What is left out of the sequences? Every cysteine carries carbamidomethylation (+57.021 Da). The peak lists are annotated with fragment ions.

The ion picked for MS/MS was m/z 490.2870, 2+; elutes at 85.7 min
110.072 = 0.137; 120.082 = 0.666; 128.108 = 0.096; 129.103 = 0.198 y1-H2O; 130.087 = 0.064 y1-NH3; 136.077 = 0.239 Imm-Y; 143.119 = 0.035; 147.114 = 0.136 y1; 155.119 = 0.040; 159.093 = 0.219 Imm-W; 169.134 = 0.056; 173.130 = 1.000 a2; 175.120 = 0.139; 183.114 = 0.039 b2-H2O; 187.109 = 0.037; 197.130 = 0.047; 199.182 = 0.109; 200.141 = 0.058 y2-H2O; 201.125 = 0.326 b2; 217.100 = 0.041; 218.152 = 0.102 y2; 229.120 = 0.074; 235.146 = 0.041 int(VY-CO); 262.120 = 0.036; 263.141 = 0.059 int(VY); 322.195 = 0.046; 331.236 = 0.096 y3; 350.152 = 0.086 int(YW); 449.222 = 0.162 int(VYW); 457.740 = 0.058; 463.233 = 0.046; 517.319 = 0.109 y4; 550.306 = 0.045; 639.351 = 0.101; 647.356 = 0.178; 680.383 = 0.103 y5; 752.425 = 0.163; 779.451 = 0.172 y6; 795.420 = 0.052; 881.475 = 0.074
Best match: TVVYWLAK
Match probability: 99%
PTMs: none
Formula: C49H74N10O11
Precursor error: +5.7 ppm
Matched intensity: 58%
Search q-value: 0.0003
Protein: Bis(5'-nucleosyl)-tetraphosphatase [asymmetrical] (101741900, A0A8R2GAF3)
Position in protein: 85-92
Stretches of unproven order: T1-V2

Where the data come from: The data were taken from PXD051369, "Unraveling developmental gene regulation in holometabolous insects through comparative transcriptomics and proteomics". Organism of origin: Bombyx mori. Digestion: trypsin. MS2 spectra: HCD, acquired on Orbitrap Exploris 480.